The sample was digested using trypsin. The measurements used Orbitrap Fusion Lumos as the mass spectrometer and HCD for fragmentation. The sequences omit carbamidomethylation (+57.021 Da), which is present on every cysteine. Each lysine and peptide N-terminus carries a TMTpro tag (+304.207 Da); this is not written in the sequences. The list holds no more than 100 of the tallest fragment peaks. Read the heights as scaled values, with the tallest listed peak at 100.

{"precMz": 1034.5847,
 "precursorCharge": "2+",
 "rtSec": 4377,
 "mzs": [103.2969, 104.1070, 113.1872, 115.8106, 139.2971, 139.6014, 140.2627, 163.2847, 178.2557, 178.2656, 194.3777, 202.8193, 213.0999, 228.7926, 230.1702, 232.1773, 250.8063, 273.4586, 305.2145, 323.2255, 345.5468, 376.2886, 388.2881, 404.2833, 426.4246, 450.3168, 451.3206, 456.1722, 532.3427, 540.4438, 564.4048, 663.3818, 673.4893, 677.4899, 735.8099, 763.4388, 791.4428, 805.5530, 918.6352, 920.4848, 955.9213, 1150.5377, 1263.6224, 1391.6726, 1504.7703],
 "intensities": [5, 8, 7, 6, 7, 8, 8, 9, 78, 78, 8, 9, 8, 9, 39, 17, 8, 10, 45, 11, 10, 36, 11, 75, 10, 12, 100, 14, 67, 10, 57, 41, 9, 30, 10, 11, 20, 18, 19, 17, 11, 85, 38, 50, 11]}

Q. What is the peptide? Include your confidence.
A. VQMQEDDIQLLK, probability 99%

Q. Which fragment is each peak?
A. y1 at 451.3206, b7 at 1150.5377, b1 at 404.2833, b2 at 532.3427, y2 at 564.4048, b9 at 1391.6726, whole tag at 305.2145, b3 at 663.3818, b8 at 1263.6224, a1 at 376.2886, y3 at 677.4899, b4 at 791.4428, y5 at 918.6352, y4 at 805.5530, b5 at 920.4848, b10 at 1504.7703

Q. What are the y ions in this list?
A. y1, y2, y3, y4 and y5.